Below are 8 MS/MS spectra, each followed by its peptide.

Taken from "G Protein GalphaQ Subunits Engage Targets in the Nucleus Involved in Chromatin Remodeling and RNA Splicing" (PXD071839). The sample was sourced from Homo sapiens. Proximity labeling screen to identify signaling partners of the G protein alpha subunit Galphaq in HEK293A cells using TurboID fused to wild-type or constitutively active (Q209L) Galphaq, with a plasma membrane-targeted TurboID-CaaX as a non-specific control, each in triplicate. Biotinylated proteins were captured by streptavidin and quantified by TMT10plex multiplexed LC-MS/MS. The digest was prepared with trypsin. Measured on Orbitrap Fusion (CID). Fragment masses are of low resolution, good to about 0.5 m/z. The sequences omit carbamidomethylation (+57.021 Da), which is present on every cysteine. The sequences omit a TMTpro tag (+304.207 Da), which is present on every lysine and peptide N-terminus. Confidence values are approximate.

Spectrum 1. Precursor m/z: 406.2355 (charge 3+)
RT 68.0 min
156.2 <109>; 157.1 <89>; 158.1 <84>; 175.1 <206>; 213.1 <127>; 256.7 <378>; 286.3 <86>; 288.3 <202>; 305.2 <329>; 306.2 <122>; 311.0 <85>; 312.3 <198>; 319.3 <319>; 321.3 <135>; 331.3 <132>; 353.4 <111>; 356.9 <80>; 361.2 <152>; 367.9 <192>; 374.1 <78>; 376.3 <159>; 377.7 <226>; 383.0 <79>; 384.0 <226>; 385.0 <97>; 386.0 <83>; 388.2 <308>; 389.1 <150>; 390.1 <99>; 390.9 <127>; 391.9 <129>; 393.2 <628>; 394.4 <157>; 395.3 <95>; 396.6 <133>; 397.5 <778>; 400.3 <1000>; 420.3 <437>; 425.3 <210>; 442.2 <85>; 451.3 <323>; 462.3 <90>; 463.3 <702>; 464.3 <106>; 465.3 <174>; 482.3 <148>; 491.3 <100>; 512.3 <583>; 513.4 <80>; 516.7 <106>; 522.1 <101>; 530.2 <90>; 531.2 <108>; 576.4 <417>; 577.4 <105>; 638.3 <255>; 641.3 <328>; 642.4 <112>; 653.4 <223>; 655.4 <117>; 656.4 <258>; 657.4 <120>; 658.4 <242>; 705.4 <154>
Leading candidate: SALESHIR (0.99)
Modified residues: only the fixed ones
Error: -4.1 ppm
Protein match: Zinc finger homeobox protein 4 (ZFHX4, Q86UP3)
Observed mass: 1215.685 Da
Residues whose order the peaks leave open: S1-A2
What each peak is: 400.3 is precursor-H2O³⁺ | 463.3 is b2 | 512.3 is y4 | 576.4 is b3 | 256.7 is y4²⁺ | 641.3 is y5 | 377.7 is y6²⁺ | 425.3 is y3 | 175.1 is y1 | 288.3 is y2 | 465.3 is b6²⁺ | 705.4 is b4 | 321.3 is y5²⁺ | 642.4 is y5 iso1 | 353.4 is b4²⁺ | 464.3 is b2 iso1 | 577.4 is b3 iso1 | 513.4 is y4 iso1

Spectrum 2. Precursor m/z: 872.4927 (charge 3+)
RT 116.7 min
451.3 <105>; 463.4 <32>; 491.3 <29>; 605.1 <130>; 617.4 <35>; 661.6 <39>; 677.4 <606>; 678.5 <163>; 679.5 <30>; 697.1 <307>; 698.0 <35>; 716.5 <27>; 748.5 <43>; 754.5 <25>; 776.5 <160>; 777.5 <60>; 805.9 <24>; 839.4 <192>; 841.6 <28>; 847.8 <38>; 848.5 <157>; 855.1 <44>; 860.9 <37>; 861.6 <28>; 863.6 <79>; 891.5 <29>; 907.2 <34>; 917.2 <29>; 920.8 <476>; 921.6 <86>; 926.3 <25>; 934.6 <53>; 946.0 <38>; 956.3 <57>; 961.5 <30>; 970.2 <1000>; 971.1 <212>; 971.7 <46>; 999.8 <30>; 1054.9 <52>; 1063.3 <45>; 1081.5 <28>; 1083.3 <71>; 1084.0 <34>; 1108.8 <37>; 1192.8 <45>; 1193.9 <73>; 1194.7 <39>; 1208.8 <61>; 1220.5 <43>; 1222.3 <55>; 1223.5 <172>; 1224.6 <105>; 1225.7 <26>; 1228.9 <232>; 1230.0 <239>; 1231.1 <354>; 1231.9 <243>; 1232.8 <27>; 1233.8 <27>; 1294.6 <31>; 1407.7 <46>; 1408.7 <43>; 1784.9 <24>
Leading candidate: WQETCVDAIKVPEK (0.99)
Modified residues: only the fixed ones
Error: -1.8 ppm
Protein match: BAR/IMD domain-containing adapter protein 2-like 1 (BAIAP2L1, Q9UHR4)
Observed mass: 2614.456 Da
Residues whose order the peaks leave open: Q2-E3, T4-V6, P12-E13
What each peak is: 970.2 is b11²⁺ | 677.4 is y3 | 920.8 is b10²⁺ | 697.1 is y7²⁺ | 1223.5 is b7 | 678.5 is y3 iso1 | 776.5 is y4 | 605.1 is y5²⁺ | 1224.6 is b7 iso1 | 451.3 is y1 | 1083.3 is b13²⁺ | 1208.8 is y5 | 777.5 is y4 iso1 | 934.6 is y11²⁺ | 1407.7 is b9 | 748.5 is b3 | 1408.7 is b9 iso1 | 661.6 is y6²⁺ | 463.4 is a1 | 1294.6 is b8 | 491.3 is b1 | 754.5 is y8²⁺

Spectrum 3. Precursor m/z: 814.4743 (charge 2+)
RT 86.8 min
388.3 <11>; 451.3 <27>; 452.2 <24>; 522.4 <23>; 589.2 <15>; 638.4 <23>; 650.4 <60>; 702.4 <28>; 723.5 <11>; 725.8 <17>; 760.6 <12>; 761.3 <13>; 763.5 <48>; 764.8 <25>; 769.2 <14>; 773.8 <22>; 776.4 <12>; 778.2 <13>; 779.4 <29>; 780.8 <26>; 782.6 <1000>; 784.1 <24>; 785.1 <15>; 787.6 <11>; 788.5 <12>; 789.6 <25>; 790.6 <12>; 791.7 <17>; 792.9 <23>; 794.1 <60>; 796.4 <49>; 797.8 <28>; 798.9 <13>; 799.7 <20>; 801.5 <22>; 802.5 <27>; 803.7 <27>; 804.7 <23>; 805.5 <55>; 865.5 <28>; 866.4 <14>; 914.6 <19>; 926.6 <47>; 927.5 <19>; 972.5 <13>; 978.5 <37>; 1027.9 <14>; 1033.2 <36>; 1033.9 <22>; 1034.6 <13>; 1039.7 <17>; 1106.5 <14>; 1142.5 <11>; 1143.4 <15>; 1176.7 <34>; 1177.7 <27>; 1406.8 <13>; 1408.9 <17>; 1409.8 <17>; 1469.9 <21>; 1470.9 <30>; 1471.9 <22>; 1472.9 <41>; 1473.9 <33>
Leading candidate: M[Oxidation]HLYLGAAK (0.90)
Modified residues: oxidation on M1
Error: -4.4 ppm
Observed mass: 1626.934 Da
Residues whose order the peaks leave open: H2-L3, G6-A7
What each peak is: 650.4 is y4 | 805.5 is precursor-H2O²⁺ | 763.5 is y5 | 926.6 is y6 | 978.5 is b5 | 1176.7 is y8 | 865.5 is b4 | 702.4 is b3 | 1177.7 is b8 | 451.3 is y1 | 452.2 is b1 | 522.4 is y2 | 927.5 is y6 iso1 | 866.4 is b4 iso1

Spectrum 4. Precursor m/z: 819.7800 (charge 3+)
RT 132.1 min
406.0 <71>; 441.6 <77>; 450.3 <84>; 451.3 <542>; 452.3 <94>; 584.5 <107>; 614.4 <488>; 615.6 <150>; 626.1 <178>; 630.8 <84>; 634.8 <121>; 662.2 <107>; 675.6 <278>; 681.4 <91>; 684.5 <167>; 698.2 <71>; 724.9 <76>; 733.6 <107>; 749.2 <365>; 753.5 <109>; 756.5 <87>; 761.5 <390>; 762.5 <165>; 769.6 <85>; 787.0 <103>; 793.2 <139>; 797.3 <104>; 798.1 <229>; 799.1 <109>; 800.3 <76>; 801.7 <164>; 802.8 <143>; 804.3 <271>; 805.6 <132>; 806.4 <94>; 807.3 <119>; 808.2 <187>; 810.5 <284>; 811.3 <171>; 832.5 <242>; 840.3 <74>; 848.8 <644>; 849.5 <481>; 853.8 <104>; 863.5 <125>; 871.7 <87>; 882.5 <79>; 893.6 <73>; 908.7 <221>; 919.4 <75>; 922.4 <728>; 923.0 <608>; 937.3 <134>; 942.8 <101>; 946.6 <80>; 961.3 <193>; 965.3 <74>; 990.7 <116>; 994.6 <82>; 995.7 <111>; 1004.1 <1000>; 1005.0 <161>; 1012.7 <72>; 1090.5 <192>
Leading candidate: NHGVVALGDTVEEAFYK (0.99)
Modified residues: only the fixed ones
Error: -0.6 ppm
Protein match: Beta-adducin (ADD2, P35612)
Observed mass: 2456.318 Da
Residues whose order the peaks leave open: N1-A6, L7-D9
What each peak is: 1004.1 is b16²⁺ | 922.4 is b15²⁺ | 848.8 is b14²⁺ | 451.3 is y1 | 614.4 is y2 | 761.5 is y3 | 749.2 is b12²⁺ | 832.5 is y4 | 1090.5 is y6 | 684.5 is b11²⁺ | 762.5 is y3 iso1 | 615.6 is y2 iso1 | 634.8 is b10²⁺ | 584.5 is b9²⁺ | 452.3 is y1 iso1 | 882.5 is b6 | 441.6 is b6²⁺

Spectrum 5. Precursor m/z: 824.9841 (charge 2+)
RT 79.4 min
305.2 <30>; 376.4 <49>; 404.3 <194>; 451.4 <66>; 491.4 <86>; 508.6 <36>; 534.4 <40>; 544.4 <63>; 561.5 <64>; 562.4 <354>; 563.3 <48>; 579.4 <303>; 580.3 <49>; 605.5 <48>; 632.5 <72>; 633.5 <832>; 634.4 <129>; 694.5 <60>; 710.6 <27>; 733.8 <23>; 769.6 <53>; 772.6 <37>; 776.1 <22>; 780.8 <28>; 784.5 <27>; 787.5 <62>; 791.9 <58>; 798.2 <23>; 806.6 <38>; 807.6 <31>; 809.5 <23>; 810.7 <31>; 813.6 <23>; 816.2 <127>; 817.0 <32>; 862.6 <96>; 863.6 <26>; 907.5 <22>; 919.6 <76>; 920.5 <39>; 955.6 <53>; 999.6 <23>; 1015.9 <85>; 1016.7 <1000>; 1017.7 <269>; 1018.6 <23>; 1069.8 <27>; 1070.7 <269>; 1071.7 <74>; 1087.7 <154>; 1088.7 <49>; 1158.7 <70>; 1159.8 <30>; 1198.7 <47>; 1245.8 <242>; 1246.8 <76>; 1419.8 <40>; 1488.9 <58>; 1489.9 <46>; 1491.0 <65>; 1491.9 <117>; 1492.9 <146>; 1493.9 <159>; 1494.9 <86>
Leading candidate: VSAAPGPADQK (0.99)
Modified residues: only the fixed ones
Error: +5.8 ppm
Protein match: Centrosome-associated protein ALMS1 (ALMS1, Q8TCU4)
Observed mass: 1647.954 Da
Residues whose order the peaks leave open: P7-A8
What each peak is: 1016.7 is y7 | 633.5 is b4 | 562.4 is b3 | 579.4 is y2 | 1017.7 is y7 iso1 | 1070.7 is b9 | 1245.8 is y10 | 404.3 is b1 | 1087.7 is y8 | 634.4 is b4 iso1 | 816.2 is precursor-H2O²⁺ | 862.6 is y5 | 491.4 is b2 | 1246.8 is y10 iso1 | 919.6 is y6 | 1071.7 is b9 iso1 | 1158.7 is y9 | 451.4 is y1 | 561.5 is y2-H2O | 787.5 is b6 | 694.5 is y3 | 955.6 is b8 | 769.6 is b6-H2O | 376.4 is a1 | 1088.7 is y8 iso1 | 580.3 is y2 iso1 | 563.3 is b3 iso1 | 605.5 is a4 | 1198.7 is b10 | 534.4 is a3 | 920.5 is y6 iso1 | 1159.8 is y9 iso1 | 863.6 is y5 iso1 | 999.6 is y7-NH3

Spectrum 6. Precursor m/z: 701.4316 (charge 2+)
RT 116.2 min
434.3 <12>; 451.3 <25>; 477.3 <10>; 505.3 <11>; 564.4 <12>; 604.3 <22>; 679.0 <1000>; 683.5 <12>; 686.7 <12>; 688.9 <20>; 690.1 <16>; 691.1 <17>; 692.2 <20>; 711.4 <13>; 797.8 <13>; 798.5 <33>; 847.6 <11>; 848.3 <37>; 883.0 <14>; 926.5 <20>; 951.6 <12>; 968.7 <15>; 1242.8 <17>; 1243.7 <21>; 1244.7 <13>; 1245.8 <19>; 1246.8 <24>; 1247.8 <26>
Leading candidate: EAVSFLK (0.90)
Modified residues: only the fixed ones
Error: -2.7 ppm
Protein match: InaD-like protein (PATJ, Q8NI35)
Observed mass: 1400.849 Da
Residues whose order the peaks leave open: E1-V3
What each peak is: 798.5 is y4 | 451.3 is y1 | 604.3 is b3 | 711.4 is y3 | 564.4 is y2 | 477.3 is a2

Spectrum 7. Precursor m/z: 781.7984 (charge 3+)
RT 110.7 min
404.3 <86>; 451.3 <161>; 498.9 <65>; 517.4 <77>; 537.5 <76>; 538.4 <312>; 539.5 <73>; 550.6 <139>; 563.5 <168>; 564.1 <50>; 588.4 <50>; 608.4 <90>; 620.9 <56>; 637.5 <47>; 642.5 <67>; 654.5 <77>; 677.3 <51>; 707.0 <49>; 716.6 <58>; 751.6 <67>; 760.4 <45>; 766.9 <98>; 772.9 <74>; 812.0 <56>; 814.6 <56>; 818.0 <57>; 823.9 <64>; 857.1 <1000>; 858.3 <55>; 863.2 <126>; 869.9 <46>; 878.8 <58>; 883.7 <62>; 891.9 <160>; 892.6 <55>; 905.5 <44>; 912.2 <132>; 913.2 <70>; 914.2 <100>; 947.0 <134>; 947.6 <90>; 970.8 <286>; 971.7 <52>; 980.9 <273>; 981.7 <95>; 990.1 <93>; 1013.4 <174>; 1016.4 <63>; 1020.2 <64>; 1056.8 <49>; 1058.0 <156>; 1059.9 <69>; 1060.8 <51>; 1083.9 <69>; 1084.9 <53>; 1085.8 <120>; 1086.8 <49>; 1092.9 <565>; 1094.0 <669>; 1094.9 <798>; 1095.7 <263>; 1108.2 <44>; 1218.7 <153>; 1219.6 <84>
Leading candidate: VLAQCNIDELKK (0.99)
Modified residues: only the fixed ones
Error: -3.4 ppm
Protein match: Kinase D-interacting substrate of 220 kDa (KIDINS220, Q9ULH0)
Observed mass: 2342.373 Da
Residues whose order the peaks leave open: C5-D8, E9-L10
What each peak is: 970.8 is y11²⁺ | 563.5 is y4²⁺ | 451.3 is y1 | 1218.7 is b8 | 947.0 is b11²⁺ | 914.2 is y10²⁺ | 404.3 is b1 | 1219.6 is b8 iso1 | 517.4 is b2 | 883.7 is y2 | 716.6 is b4 | 878.8 is y9²⁺ | 814.6 is y8²⁺ | 588.4 is b3

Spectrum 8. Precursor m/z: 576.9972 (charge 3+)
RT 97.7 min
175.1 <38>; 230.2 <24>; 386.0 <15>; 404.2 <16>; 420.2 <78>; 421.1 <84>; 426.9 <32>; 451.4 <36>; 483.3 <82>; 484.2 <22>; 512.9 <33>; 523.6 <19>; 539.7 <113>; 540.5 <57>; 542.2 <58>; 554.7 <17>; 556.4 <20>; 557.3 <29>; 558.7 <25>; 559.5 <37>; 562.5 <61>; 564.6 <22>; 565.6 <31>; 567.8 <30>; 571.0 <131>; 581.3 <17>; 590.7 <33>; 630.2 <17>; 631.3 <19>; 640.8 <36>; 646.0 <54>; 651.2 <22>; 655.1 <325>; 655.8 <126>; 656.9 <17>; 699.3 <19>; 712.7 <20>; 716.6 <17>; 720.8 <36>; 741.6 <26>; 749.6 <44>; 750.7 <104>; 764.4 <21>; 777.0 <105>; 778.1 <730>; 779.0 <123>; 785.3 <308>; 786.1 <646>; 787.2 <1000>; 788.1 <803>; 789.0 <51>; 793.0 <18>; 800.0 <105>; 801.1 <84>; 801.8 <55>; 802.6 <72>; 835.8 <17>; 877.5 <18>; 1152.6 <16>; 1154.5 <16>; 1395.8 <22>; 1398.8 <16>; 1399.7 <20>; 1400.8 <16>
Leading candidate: DKLITEMDR (0.99)
Modified residues: only the fixed ones
Error: -2.3 ppm
Protein match: Golgin subfamily B member 1 (GOLGB1, Q14789)
Observed mass: 1727.970 Da
Residues whose order the peaks leave open: T5-E6, M7-D8
What each peak is: 778.1 is b8²⁺ | 655.1 is b6²⁺ | 571.0 is precursor-H2O³⁺ | 655.8 is y8²⁺ | 539.7 is b4²⁺ | 421.1 is y3 | 483.3 is b3²⁺ | 420.2 is b1 | 646.0 is b6-H2O²⁺ | 175.1 is y1 | 426.9 is b2²⁺ | 651.2 is y5 | 764.4 is y6 | 877.5 is y7